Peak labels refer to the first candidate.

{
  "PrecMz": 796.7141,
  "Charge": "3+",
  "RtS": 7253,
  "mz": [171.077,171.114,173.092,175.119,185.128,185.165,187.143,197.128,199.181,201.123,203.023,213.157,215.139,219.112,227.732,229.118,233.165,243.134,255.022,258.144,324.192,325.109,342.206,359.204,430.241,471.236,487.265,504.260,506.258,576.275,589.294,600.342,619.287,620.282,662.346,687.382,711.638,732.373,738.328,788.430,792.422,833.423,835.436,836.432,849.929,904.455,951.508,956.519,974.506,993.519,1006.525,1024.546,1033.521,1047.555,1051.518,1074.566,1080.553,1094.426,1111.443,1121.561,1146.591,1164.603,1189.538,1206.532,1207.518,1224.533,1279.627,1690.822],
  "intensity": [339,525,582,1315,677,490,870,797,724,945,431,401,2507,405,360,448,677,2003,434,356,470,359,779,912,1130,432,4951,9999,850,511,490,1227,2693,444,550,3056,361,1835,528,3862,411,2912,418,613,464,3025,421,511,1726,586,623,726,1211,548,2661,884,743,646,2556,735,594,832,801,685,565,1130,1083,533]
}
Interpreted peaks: 175.12: y1 +R, 504.26: y4 +PMT, 619.29: y5 +D, 732.37: y6 +L, 833.42: y7 +T, 904.46: y8 +A, 1051.52: y9 +F, 1164.60: y10 +L, 215.14: b2 +LT, 738.33: b7, 1111.44: b10 +EED, 1224.53: b11 +L, 1033.52: y9-18, 1146.59: y10-18, 197.13: b2-18, 187.14: a2, 173.09: int. AT, 201.12: int. DL-28, 219.11: int. FA, 229.12: int. DL
Hits: {"LTSADSYEEDLLFATLDPMTR": "confident, 99%"}
Modified residues: none
Precursor error: +0.1 ppm
Matched intensity: 48%
Backbone bonds with an ion: 11 of 20
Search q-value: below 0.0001
Observed mass: 2387.120 Da

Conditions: In terms of species, the sample is from Bacillus atrophaeus ATCC 9372. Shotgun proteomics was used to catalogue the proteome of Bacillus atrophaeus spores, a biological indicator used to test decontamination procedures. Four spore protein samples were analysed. Experimental condition: strain: ATCC 9372; material: spores; extract: SDS-PAGE single band, trypsin digest. Proteins were subjected to digestion with trypsin. Acquired on Q Exactive HF.